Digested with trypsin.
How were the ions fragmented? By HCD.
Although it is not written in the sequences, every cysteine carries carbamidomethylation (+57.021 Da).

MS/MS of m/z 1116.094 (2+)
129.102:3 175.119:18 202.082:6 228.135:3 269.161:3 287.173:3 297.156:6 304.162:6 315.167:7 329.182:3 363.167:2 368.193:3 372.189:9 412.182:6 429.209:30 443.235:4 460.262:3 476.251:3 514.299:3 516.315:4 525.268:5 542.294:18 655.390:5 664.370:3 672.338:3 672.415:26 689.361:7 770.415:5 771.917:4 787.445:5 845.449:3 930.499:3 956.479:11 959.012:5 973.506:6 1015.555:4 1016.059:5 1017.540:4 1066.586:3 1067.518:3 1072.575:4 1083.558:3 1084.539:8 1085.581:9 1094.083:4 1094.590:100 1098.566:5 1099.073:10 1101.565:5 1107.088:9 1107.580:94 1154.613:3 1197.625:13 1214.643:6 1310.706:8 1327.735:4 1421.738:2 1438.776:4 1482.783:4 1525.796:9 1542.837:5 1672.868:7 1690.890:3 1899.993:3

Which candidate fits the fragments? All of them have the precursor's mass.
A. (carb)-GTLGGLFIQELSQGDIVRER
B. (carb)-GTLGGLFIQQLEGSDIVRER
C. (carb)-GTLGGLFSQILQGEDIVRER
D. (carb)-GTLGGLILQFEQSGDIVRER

The answer is (carb)-GTLGGLFSQILQGEDIVRER, option C.

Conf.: 0.99
Annotation: 175.119 -> y1; 202.082 -> b2; 228.135 -> LGG internal; 287.173 -> a3; 297.156 -> b3-H2O; 304.162 -> y2; 315.167 -> b3; 329.182 -> SQI internal; 363.167 -> FSQ internal; 372.189 -> b4; 429.209 -> b5; 443.235 -> y3-NH3; 460.262 -> y3; 476.251 -> LFSQ internal; 514.299 -> a6; 542.294 -> b6; 655.390 -> y5-NH3; 664.370 -> y11^2+; 672.415 -> y5; 689.361 -> b7; 770.415 -> y6-NH3; 771.917 -> y13^2+; 787.445 -> y6; 845.449 -> y14^2+; 930.499 -> y16^2+; 956.479 -> y8-NH3; 959.012 -> y17^2+; 973.506 -> y8; 1015.555 -> y18^2+; 1016.059 -> y18^2+ isotope; 1017.540 -> b10; 1083.558 -> y9-H2O; 1084.539 -> y9-NH3; 1101.565 -> y9; 1107.088 -> precursor-H2O^2+; 1107.580 -> precursor-NH3^2+; 1197.625 -> y10-NH3; 1214.643 -> y10; 1310.706 -> y11-NH3; 1327.735 -> y11; 1438.776 -> y12-NH3; 1525.796 -> y13-NH3; 1542.837 -> y13; 1672.868 -> b16; 1899.993 -> y17-NH3